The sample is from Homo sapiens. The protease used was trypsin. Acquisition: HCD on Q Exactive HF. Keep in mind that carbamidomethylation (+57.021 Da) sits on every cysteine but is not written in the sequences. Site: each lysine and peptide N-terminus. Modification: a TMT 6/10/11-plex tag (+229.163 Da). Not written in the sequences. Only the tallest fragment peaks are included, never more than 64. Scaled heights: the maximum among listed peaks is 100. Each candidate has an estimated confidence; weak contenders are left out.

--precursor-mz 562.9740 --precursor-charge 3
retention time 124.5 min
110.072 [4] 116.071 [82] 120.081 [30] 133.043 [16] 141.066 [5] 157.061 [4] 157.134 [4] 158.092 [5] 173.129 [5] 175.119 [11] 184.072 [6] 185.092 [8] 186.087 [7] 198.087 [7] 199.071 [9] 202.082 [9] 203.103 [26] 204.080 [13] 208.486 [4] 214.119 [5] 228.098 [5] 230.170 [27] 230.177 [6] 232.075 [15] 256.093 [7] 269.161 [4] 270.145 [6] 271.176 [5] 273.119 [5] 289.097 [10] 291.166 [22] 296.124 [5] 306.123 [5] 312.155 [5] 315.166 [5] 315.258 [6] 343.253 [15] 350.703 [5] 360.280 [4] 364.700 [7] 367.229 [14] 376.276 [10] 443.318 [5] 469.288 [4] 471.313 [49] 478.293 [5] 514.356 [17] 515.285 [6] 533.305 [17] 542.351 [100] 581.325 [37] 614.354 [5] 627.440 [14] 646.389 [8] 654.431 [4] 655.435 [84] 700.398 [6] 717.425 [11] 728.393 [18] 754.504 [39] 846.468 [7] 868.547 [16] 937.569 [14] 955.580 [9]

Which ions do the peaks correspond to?
y1 +P (116.071), y2 +S (203.103), b1 +L (343.253), b2 +Q (471.313), b3 +A (542.351), b4 +L (655.435), b5 +V (754.504), b6 +N (868.547), b7 +S (955.580), y2-H2O (185.092), b7-H2O (937.569), a1 (315.258), a2 (443.318), a3 (514.356), a4 (627.440), internal-GQ-CO (158.092), internal-NS-H2O (184.072), internal-GQ (186.087), internal-NS (202.082), internal-CA-CO (204.080), internal-VN (214.119), internal-CA (232.075), internal-GQS (273.119), internal-CAG (289.097), internal-NSL (315.166), C(cam) immonium (133.043), whole tag (230.170)

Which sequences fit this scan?
LQALVNSLCAGQSP [99%]

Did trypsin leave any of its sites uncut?
Zero.

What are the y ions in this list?
y1 and y2.

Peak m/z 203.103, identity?
m/z 203.103 is due to y2, that is, the last 2 residues (SP), charge 1+.